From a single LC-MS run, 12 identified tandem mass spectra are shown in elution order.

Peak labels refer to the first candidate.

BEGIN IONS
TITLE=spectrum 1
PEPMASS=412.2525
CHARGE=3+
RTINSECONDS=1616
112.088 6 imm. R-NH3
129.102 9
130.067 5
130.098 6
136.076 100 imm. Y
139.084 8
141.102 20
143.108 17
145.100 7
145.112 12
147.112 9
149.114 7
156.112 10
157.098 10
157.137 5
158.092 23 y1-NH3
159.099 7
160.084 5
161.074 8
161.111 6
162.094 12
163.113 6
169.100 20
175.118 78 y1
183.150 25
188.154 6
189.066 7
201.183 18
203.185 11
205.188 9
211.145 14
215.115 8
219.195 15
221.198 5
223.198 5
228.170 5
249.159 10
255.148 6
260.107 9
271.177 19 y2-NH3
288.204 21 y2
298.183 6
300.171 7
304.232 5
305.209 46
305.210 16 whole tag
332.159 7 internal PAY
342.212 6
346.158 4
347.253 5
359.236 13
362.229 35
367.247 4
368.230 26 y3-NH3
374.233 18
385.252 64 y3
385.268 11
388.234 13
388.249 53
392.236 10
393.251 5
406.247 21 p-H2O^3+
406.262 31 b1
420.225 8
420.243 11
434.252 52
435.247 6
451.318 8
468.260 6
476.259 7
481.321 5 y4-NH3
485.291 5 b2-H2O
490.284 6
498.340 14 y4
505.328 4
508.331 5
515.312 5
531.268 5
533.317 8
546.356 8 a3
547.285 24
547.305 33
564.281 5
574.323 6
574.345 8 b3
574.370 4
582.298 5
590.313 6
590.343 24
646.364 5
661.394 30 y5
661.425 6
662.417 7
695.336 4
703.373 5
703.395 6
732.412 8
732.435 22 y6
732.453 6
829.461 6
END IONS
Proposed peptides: {"[iTRAQ8plex]-TPAYIPIR": 0.99}
Elemental formula: C51[13C]7H95N14[15N]O14 | Protein's organism: Felis catus | Residues whose order the peaks leave open: none

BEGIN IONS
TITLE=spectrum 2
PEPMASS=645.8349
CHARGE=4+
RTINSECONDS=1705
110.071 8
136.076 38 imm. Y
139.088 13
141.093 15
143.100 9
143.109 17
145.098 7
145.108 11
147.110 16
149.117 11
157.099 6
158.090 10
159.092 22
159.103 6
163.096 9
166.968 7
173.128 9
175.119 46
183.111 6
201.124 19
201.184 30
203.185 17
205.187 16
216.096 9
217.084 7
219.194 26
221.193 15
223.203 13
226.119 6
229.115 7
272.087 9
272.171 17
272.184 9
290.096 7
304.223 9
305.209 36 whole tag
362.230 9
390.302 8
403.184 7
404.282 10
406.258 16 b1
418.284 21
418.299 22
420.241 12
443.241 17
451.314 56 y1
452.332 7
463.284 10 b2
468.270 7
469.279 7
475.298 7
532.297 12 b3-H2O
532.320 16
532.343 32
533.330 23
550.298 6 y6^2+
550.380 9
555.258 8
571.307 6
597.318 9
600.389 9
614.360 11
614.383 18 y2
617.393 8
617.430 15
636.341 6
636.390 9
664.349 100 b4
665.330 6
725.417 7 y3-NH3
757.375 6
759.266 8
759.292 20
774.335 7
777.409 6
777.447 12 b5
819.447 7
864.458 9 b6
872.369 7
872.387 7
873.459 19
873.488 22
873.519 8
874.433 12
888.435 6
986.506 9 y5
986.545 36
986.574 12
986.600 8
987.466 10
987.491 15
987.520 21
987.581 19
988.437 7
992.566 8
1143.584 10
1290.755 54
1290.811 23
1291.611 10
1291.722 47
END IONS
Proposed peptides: {"[iTRAQ8plex]-TGSNISGASSDISLDEQYK[iTRAQ8plex]": 0.99}
Elemental formula: C95[13C]14H178N28[15N]2O41 | Protein's organism: Felis catus | Residues whose order the peaks leave open: S3-N4, G7-S13, D15-Q17

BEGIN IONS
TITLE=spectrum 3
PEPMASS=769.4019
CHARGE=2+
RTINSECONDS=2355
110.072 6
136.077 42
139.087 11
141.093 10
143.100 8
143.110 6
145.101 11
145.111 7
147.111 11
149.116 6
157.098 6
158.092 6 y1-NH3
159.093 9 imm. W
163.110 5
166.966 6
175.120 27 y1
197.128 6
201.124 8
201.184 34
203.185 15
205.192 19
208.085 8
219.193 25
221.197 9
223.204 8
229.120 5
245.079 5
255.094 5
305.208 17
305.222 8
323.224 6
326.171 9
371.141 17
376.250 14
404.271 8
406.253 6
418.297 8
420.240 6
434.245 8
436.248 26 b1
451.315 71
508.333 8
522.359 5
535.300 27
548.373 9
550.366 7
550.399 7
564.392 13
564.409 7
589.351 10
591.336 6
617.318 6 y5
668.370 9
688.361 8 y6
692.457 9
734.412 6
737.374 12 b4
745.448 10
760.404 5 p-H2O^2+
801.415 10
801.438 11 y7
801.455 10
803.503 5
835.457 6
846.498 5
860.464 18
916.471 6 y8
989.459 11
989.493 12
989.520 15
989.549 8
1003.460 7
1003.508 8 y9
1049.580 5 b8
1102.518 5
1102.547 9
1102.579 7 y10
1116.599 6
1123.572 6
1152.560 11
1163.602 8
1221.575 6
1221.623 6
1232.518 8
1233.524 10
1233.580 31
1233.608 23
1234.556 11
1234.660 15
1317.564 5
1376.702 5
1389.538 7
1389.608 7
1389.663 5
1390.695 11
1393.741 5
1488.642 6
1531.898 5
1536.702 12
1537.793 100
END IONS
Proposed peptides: {"[iTRAQ8plex]-MVSDIAGAWQR": 0.90}
Elemental formula: C60[13C]7H108N19[15N]O19S | Protein's organism: Felis catus | Residues whose order the peaks leave open: G7-A8, W9-Q10

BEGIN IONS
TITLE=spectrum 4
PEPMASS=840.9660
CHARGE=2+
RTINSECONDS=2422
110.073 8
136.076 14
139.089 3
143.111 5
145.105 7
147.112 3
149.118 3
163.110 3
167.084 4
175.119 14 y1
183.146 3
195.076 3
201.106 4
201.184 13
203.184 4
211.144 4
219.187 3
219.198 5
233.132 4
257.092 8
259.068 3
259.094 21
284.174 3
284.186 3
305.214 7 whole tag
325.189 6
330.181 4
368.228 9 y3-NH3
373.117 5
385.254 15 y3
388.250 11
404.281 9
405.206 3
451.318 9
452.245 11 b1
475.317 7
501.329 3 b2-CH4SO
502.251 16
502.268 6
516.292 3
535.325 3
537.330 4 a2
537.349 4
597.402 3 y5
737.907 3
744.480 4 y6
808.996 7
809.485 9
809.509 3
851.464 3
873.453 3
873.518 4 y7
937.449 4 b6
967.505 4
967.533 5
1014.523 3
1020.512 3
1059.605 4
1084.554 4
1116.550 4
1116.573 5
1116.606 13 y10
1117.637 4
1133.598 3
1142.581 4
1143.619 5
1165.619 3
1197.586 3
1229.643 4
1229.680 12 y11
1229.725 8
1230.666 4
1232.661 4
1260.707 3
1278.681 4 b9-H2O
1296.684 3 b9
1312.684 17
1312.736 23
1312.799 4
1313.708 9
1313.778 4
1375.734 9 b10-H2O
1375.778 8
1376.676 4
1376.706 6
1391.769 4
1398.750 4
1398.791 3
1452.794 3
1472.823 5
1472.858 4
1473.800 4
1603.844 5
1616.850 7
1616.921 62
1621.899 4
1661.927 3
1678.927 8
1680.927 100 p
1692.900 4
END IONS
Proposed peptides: {"[iTRAQ8plex]-M[Oxidation]LGGEEFLVPLR": 0.90}
Elemental formula: C69[13C]7H125N18[15N]O21S | Protein's organism: Felis catus | Residues whose order the peaks leave open: G3-E5, L8-V9, P10-L11

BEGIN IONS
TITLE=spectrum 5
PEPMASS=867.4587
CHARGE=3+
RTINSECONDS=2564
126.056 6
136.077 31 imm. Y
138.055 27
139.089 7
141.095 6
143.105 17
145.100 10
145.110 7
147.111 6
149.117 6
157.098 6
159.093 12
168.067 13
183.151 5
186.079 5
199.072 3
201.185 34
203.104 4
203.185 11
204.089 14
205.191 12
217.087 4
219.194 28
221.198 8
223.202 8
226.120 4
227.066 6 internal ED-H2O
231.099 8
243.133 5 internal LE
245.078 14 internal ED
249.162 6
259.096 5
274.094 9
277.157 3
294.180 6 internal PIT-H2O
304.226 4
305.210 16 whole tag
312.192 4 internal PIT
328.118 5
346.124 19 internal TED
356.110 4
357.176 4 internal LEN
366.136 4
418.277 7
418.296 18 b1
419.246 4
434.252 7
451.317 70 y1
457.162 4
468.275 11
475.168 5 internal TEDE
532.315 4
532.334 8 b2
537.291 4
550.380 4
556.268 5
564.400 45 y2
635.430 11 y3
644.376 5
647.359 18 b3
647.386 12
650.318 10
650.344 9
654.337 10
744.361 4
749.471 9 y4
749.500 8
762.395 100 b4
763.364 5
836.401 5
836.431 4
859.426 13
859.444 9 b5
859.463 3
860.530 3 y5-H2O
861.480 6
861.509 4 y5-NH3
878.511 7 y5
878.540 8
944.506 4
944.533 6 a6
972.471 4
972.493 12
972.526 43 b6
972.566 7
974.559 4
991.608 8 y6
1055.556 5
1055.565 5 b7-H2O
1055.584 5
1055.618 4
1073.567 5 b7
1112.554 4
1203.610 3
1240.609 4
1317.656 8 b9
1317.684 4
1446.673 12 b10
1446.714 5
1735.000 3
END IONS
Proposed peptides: {"[iTRAQ8plex]-LNDDPITEDEYLENALK[iTRAQ8plex]": 0.90}
Elemental formula: C100[13C]14H182N26[15N]2O40 | Protein's organism: Felis catus | Residues whose order the peaks leave open: E8-D9

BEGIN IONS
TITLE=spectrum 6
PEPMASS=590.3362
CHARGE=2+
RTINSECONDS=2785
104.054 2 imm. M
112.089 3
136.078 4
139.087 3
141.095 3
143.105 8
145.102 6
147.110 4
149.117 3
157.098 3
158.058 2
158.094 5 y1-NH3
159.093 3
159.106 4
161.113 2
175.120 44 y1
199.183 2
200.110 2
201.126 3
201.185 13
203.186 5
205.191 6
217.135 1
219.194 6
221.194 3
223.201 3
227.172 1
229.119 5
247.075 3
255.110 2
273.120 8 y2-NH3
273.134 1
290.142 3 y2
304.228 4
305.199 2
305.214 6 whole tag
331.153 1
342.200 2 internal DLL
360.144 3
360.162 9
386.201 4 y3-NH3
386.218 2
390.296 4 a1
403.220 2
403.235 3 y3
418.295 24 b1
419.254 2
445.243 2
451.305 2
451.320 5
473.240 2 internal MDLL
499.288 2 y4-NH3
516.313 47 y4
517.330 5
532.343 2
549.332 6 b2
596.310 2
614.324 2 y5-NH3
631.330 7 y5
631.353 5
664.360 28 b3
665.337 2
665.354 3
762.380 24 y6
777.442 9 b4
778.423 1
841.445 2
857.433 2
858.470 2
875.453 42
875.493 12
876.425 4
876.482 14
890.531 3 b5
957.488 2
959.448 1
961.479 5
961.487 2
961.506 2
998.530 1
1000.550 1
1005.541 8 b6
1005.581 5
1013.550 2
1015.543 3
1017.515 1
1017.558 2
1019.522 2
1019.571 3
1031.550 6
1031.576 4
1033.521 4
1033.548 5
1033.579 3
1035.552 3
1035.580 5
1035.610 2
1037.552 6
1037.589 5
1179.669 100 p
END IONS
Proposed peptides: {"[iTRAQ8plex]-LMDLLDR": 0.99}
Elemental formula: C44[13C]7H90N13[15N]O15S | Protein's organism: Felis catus | Residues whose order the peaks leave open: none

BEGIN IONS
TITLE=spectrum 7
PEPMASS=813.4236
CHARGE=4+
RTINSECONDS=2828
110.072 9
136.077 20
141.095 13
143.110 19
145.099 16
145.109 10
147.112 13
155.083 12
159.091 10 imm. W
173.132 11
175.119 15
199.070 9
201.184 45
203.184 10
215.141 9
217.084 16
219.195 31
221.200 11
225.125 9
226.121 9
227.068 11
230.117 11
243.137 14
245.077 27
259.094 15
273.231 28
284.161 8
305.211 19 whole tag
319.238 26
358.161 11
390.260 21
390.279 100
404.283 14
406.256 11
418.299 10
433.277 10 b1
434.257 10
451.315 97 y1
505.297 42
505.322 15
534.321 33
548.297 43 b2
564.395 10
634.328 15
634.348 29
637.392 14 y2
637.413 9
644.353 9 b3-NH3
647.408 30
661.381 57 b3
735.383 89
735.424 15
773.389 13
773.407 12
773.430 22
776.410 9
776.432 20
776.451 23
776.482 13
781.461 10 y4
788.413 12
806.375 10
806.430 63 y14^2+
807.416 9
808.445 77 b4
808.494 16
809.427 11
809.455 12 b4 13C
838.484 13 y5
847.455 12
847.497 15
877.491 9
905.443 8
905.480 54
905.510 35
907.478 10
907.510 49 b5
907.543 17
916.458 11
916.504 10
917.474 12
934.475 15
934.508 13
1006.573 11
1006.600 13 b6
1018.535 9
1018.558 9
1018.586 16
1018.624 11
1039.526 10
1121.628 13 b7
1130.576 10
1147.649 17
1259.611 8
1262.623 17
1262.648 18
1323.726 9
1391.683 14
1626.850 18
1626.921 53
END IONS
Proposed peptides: {"[iTRAQ8plex]-QDLFVVDTQMGTVTSLTAGGSGGSWK[iTRAQ8plex]": 0.90}
Elemental formula: C128[13C]14H228N36[15N]2O46S | Protein's organism: Felis catus | Residues whose order the peaks leave open: T8-T12, V13-S21, G23-S24

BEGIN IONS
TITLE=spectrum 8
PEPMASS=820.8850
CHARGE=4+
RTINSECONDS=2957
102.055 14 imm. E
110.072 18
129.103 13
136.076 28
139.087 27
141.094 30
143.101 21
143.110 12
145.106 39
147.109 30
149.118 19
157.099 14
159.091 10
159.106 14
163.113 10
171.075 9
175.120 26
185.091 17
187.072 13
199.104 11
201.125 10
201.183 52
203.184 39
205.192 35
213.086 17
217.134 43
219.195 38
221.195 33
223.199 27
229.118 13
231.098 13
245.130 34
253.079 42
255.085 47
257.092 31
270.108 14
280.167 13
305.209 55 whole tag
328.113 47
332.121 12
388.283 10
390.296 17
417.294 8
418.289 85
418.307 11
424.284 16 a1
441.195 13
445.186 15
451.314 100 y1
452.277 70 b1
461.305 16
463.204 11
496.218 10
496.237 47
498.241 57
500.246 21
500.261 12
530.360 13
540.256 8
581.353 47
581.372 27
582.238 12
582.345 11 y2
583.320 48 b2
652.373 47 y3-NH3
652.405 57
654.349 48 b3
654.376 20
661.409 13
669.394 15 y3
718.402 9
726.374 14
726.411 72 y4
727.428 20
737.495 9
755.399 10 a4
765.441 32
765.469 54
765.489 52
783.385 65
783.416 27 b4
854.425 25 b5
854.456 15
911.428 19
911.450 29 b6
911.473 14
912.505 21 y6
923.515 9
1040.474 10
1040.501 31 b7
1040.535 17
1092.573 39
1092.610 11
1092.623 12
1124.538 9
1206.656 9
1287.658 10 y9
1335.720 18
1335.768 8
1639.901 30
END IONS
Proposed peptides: {"[iTRAQ8plex]-FMAEAGETEGTTDDSFPFMSVGSMK[iTRAQ8plex]": 0.99}
Elemental formula: C128[13C]14H218N32[15N]2O48S3 | Protein's organism: Felis catus | Residues whose order the peaks leave open: T8-F16, P17-M19, S20-V21

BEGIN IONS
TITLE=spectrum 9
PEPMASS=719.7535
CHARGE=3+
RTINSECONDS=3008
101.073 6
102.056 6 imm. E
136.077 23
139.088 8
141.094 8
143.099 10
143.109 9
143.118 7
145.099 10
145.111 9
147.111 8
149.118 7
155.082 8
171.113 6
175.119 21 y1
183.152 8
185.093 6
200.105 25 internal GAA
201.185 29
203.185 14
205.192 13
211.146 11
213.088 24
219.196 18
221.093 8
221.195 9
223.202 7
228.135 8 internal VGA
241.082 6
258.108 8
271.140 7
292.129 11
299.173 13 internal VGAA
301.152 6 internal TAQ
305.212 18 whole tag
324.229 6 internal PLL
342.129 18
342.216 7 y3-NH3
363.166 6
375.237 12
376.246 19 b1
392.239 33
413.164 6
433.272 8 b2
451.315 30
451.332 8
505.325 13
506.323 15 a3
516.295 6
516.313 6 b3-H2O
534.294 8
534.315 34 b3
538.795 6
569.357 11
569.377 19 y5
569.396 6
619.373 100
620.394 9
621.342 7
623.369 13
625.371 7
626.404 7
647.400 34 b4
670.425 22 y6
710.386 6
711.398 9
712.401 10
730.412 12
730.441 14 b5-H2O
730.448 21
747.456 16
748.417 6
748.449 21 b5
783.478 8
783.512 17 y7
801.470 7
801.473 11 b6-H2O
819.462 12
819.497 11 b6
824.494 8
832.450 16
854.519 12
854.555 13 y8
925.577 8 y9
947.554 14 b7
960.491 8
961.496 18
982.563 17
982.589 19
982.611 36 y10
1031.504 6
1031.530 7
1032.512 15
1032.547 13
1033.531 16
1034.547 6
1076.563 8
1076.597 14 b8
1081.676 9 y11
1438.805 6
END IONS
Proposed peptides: {"[iTRAQ8plex]-AGTLTAQEVGAALTPLLAR": 0.99}
Elemental formula: C88[13C]7H165N26[15N]O29 | Protein's organism: Felis catus | Residues whose order the peaks leave open: P15-A18

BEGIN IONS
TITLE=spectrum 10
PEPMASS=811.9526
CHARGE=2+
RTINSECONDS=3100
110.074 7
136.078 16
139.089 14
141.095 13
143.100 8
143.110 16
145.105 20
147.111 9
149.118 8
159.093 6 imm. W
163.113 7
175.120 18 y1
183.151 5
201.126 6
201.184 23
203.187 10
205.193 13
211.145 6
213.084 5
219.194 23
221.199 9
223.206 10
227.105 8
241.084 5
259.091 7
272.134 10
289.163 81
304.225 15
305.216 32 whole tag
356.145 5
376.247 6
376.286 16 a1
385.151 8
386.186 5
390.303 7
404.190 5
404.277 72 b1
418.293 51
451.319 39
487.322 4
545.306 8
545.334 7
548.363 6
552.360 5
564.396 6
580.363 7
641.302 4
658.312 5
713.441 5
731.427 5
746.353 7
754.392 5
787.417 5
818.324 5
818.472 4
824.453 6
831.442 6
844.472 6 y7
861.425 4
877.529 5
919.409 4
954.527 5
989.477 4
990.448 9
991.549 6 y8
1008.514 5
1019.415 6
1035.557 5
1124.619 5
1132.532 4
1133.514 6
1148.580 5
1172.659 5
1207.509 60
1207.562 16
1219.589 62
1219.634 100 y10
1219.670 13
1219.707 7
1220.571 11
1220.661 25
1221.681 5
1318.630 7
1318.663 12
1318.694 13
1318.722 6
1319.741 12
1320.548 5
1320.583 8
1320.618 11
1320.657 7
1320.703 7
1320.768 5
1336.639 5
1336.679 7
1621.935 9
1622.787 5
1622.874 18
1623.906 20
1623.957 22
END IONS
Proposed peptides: {"[iTRAQ8plex]-VPMFGLEAIWR": 0.90}
Elemental formula: C70[13C]7H119N18[15N]O17S | Protein's organism: Felis catus | Residues whose order the peaks leave open: P2-M3, G5-W10

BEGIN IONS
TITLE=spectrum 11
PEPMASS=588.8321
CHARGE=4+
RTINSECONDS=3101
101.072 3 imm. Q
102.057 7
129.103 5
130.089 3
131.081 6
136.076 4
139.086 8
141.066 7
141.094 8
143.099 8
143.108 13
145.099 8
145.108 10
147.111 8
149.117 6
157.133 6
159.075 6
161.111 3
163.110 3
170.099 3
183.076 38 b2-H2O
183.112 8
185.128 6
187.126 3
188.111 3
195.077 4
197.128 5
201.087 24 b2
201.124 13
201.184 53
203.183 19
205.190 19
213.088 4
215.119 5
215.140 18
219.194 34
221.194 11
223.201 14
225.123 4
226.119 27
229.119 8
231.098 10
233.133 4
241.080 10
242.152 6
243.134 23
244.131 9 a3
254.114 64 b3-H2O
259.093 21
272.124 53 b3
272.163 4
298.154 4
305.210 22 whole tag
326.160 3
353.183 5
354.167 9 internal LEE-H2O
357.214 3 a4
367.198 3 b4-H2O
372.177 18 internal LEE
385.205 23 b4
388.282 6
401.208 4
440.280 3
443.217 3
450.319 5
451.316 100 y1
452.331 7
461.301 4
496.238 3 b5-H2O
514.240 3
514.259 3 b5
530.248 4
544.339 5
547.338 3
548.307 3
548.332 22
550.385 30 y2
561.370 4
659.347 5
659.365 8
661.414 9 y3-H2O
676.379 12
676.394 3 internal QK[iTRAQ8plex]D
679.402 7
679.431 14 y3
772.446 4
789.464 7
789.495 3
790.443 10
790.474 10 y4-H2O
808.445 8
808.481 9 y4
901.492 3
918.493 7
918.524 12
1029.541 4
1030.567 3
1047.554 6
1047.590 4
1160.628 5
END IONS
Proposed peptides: {"[Acetyl]-ASALEELQK[iTRAQ8plex]DLEEVK[iTRAQ8plex]": 0.99}
Elemental formula: C89[13C]14H174N24[15N]2O35 | Protein's organism: Felis catus | Residues whose order the peaks leave open: A1-S2, E6-L11

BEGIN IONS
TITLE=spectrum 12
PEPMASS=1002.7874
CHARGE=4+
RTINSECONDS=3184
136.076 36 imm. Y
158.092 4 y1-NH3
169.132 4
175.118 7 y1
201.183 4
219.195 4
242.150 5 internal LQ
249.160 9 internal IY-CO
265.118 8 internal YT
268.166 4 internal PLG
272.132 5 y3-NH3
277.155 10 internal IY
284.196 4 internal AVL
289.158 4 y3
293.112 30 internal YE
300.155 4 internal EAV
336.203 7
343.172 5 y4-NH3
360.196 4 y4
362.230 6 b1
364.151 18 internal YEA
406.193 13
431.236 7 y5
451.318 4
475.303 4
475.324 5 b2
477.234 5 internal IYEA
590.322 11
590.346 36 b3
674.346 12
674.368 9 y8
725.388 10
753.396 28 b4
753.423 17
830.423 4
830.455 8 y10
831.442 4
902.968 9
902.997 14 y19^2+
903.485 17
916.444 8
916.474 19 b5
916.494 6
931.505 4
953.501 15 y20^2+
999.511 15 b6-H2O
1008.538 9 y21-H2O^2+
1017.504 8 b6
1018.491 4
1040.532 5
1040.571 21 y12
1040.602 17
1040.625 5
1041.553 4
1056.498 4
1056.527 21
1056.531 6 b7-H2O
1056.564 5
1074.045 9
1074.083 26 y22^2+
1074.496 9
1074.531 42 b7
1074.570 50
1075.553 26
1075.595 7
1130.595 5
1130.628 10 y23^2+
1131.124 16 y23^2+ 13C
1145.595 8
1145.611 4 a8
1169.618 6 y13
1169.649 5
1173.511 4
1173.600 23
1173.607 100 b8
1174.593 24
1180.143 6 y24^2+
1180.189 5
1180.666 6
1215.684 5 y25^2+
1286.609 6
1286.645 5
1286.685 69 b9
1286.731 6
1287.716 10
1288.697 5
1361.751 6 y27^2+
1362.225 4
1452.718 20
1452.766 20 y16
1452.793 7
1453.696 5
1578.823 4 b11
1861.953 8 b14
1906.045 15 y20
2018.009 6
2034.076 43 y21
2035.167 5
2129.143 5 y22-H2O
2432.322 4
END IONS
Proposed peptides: {"[iTRAQ8plex]-GLDYYTGVIYEAVLLQTPVRPGEEPLGVGSVAAGGR": 0.99}
Elemental formula: C174[13C]7H287N46[15N]O55 | Protein's organism: Felis catus | Residues whose order the peaks leave open: Y10-E11, P18-R20, P21-E23, P25-L26, G27-V28, G29-V31

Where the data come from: The sample is from Felis catus. Experimental condition: time: 7 days post-infection. The proteins underwent trypsin digestion. Spectrometer: TripleTOF 5600.